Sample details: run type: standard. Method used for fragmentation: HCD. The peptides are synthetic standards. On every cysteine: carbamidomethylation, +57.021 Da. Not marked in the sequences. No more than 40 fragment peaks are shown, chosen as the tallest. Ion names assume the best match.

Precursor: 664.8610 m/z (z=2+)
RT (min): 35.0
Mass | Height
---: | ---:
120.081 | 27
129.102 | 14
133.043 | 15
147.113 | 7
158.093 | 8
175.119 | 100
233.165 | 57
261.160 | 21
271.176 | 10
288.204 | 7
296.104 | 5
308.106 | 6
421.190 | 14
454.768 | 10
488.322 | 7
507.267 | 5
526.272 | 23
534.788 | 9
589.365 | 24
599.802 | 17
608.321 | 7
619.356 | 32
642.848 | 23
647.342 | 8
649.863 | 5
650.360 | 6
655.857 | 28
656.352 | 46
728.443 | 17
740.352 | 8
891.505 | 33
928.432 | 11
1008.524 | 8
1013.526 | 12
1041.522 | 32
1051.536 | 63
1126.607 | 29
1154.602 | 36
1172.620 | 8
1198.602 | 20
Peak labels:
120.081 → imm. F
133.043 → imm. C(cam)
158.093 → y1-NH3+
175.119 → y1+
233.165 → a2+
261.160 → b2+
271.176 → y2-NH3+
288.204 → y2+
308.106 → int. FC
421.190 → b3+
454.768 → y7++
488.322 → y4+
526.272 → y8-NH3++
534.788 → y8++
589.365 → y5+
599.802 → y9-NH3++
608.321 → y9++
655.857 → precursor-H2O++
656.352 → precursor-NH3++
728.443 → y6-NH3+
740.352 → b5+
891.505 → y7-NH3+
928.432 → b7+
1013.526 → a8+
1041.522 → b8+
1051.536 → y8-NH3+
1126.607 → a9+
1154.602 → b9+
1198.602 → y9-NH3+
Candidate peptides: {"LFCYRTSLIR": 0.99}
Modified residues: only the fixed ones; Chemical formula: C60H97N17O15S; Calculated monoisotopic mass: 1327.7071 Da; Precursor error: +0.3 ppm; Explained intensity: 85%; Neutral mass: 1327.707 Da; Order taken from the database: Y4-R5